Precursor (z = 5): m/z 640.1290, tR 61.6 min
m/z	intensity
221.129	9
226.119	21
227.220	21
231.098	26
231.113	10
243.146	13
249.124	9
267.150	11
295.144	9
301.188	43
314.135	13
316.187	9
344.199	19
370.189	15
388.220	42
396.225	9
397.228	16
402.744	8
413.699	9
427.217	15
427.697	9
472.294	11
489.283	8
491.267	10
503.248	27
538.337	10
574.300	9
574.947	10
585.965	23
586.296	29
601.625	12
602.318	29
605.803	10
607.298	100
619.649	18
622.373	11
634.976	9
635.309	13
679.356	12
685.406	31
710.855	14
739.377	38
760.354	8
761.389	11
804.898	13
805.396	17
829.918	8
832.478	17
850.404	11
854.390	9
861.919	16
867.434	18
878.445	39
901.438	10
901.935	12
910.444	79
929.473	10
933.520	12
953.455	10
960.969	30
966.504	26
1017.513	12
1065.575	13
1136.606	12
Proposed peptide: VNKPVFFTETLTPNSTHM[+15.9949]AVVQHVDSPGK
P(correct): 0.99
Other candidates: none
PTMs: oxidation on M18
Theoretical neutral mass: 3195.6023 Da
Backbone bonds with an ion: 20 of 28
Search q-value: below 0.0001
Measured neutral mass: 3195.609 Da
Peak annotations: 607.298 y17 3+ | 910.444 y17 2+ | 301.188 y3 | 388.220 y4 | 878.445 y17-CH4SO 2+ | 739.377 y7 | 685.406 b6 | 960.969 y18 2+ | 602.318 y6 | 503.248 y5 | 231.098 int(TE) | 966.504 y9 | 344.199 int(PVF) | 867.434 y8 | 805.396 y15 2+ isotope | 832.478 b7 | 861.919 y16 2+ | 370.189 y7 2+ | 710.855 y13 2+ | 804.898 y15 2+ | 1065.575 y10 | 243.146 int(NK) | 901.935 y17-NH3 2+ | 933.520 b8 | 1136.606 y11 | 1017.513 y19 2+ | 850.404 y8-NH3 | 267.150 int(FF-CO) | 761.389 y14 2+ | 472.294 int(KPVF) | 231.113 int(FT-H2O) | 538.337 b5 | 491.267 int(PVFF) | 901.438 y17-H2O 2+ | 574.947 y16 3+ | 221.129 int(FT-CO) | 295.144 int(FF) | 249.124 int(FT) | 316.187 int(TLT) | 829.918 b15-NH3 2+

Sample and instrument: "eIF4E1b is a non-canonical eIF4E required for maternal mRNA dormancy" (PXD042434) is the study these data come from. Taxon: Danio rerio. Proteolysis was carried out with trypsin. Fragmented using HCD.